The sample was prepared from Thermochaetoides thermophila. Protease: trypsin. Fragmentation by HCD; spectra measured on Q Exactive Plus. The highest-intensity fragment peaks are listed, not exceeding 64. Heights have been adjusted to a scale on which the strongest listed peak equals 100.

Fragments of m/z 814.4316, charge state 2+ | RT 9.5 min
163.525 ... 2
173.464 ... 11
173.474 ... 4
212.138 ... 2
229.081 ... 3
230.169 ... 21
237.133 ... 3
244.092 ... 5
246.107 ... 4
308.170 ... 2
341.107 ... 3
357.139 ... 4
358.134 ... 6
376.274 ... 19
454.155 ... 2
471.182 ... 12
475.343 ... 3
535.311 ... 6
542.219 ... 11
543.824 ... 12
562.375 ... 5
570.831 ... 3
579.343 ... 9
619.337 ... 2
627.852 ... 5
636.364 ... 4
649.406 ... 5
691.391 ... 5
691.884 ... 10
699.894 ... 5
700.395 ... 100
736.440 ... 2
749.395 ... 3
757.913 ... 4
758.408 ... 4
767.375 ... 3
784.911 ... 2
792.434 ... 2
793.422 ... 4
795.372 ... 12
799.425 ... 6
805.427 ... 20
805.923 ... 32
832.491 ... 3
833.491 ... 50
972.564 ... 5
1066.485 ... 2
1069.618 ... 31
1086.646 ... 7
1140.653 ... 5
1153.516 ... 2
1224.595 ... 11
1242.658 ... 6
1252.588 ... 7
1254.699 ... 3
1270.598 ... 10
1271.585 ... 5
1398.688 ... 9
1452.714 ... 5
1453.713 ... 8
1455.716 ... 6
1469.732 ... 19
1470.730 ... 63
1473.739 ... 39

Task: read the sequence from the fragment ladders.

The precursor is at m/z 814.4316, its charge is 2+, and its neutral mass is 1626.849 Da.

Starting from water plus a proton (19.018), the y series reads from the C-terminus:
y1 376.274: +357.256 = K(+229.16)
y2 475.343: +99.069 = V
y3 562.375: +87.032 = S
y4 649.406: +87.031 = S
y5 736.440: +87.034 = S
y6 833.491: +97.051 = P
y8 1086.646: +253.155 = a gap, perhaps P + R
Whole peptide (MH+) minus the last y ion: 541.21 = residues left unassigned

b ladder (N-terminus first), start = proton (1.007):
b2 229.081: +228.074 = a gap, perhaps M + P, or N + N
b3 357.139: +128.058 = Q
b4 471.182: +114.043 = N
b5 542.219: +71.037 = A
b7 795.372: +253.153 = a gap, perhaps P + R
b(n) 1066.485: +271.113 = a gap, perhaps D + R
b(n) 1153.516: +87.031 = S
b(n) 1252.588: +99.072 = V
Remaining mass between the last b ion and MH+ - H2O: 357.26 = K(+229.16)

Sequence with mass gaps: (228.074 Da)QNA(253.153 Da)PSSSVK[+229.1629].

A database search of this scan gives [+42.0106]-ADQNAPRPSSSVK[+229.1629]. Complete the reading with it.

[+42.0106]-AD weighs 228.075, for the gap of 228.074.
PR weighs 253.154, for the gap of 253.153.
Peptide mass: 1626.853 Da (calculated).

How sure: very strong
Annotation: b2 = 229.081, tag ion = 230.169, internal DQ = 244.092, b3 = 357.139, internal DQN = 358.134, y1 = 376.274, b4-17 = 454.155, b4 = 471.182, y2 = 475.343, y8-17^2 = 535.311, b5 = 542.219, y8^2 = 543.824, y3 = 562.375, y9-17^2 = 570.831, y9^2 = 579.343, y10-17^2 = 627.852, y10^2 = 636.364, y4 = 649.406, y11-18^2 = 691.391, y11-17^2 = 691.884, y11^2 = 700.395, y5 = 736.440, y12-17^2 = 749.395, y12^2 = 757.913, y12^2+i = 758.408, a7 = 767.375, b7 = 795.372, precursor-18^2 = 805.427, precursor-17^2 = 805.923, y6 = 833.491, y7-17 = 972.564, b10 = 1066.485, y8-17 = 1069.618, y8 = 1086.646, y9-17 = 1140.653, b11 = 1153.516, a12 = 1224.595, b12 = 1252.588, y10-17 = 1254.699